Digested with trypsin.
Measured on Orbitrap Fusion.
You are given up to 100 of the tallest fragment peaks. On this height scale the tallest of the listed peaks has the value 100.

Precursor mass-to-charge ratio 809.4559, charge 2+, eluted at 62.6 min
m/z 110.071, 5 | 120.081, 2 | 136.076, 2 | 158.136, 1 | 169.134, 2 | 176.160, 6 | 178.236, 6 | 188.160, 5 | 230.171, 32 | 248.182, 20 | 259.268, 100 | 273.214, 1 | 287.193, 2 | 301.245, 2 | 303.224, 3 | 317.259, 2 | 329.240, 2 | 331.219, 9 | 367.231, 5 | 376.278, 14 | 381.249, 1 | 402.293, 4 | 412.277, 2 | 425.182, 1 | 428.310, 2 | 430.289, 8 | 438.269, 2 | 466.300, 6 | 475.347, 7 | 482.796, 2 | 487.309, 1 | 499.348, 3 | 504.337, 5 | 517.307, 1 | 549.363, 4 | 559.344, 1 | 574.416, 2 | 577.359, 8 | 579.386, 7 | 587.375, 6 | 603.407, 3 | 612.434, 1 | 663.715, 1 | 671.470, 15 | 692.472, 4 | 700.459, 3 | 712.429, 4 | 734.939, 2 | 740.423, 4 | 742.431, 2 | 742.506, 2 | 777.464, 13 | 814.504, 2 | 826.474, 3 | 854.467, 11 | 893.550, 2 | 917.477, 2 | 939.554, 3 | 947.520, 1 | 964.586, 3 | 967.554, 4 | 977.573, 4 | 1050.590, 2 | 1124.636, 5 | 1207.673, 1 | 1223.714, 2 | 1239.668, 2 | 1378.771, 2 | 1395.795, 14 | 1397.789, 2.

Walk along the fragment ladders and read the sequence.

The precursor ion at m/z 809.4559 carries charge 2+, so its neutral mass is 1616.897 Da.

Here is the b series, read from the N-terminus and starting from a proton (1.007):
b1 331.219: +330.212 = T with the terminal +229.16
b2 430.289: +99.070 = V
b3 577.359: +147.070 = F
b4 740.423: +163.064 = Y
b5 854.467: +114.044 = N
b6 967.554: +113.087 = L/I
From the final b ion to the full peptide (MH+, water subtracted): 632.34 = an unassigned stretch

Sequence with mass gaps: (tmt)-TVFYNL[gap 632.34]. Leu and Ile weigh the same, so both are written L.

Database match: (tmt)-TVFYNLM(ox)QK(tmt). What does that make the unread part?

632.34 Da is M(ox)QK(tmt), whose residues add up to 632.352.
Whole peptide: calculated 1616.900 Da, measured 1616.897.

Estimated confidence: high, 99%
Peaks accounted for:
* 120.08 = immonium F
* 136.08 = immonium Y
* 230.17 = tag ion
* 303.22 = a1
* 331.22 = b1
* 376.28 = y1
* 402.29 = a2
* 412.28 = b2-H2O
* 430.29 = b2
* 487.31 = y2-NH3
* 504.34 = y2
* 549.36 = a3
* 559.34 = b3-H2O
* 577.36 = b3
* 587.38 = y3-CH4SO
* 700.46 = y4-CH4SO
* 712.43 = a4
* 740.42 = b4
* 777.46 = p-CH4SO++
* 814.50 = y5-CH4SO
* 826.47 = a5
* 854.47 = b5
* 939.55 = a6
* 967.55 = b6
* 977.57 = y6-CH4SO
* 1050.59 = b7-CH4SO
* 1124.64 = y7-CH4SO
* 1223.71 = y8-CH4SO